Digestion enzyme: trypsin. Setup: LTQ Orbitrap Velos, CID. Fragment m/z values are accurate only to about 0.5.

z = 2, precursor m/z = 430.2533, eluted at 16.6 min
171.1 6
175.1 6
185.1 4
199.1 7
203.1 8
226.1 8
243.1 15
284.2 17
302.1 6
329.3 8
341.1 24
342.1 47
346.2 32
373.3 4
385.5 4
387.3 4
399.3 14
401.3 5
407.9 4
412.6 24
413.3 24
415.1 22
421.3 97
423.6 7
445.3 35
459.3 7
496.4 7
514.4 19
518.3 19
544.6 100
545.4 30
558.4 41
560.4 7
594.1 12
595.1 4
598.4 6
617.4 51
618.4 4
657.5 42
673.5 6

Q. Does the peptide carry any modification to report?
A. None.

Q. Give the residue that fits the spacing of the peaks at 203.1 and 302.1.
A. They sit 99.0 apart, and that matches valine (V) (residue mass 99.1).

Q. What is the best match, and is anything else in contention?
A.
* TTVIVGNR	99%

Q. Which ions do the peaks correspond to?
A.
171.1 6 none
175.1 6 none
185.1 4 b2-18
199.1 7 none
203.1 8 b2
226.1 8 none
243.1 15 none
284.2 17 b3-18
302.1 6 b3
329.3 8 none
341.1 24 none
342.1 47 none
346.2 32 y3
373.3 4 none
385.5 4 none
387.3 4 none
399.3 14 none
401.3 5 none
407.9 4 none
412.6 24 none
413.3 24 none
415.1 22 none
421.3 97 precursor-18^2
423.6 7 none
445.3 35 y4
459.3 7 none
496.4 7 b5-18
514.4 19 b5
518.3 19 none
544.6 100 none
545.4 30 none
558.4 41 y5
560.4 7 none
594.1 12 none
595.1 4 none
598.4 6 none
617.4 51 none
618.4 4 none
657.5 42 y6
673.5 6 none

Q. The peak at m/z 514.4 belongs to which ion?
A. The peak at m/z 514.4 is b5: the first 5 residues (TTVIV), charge 1+.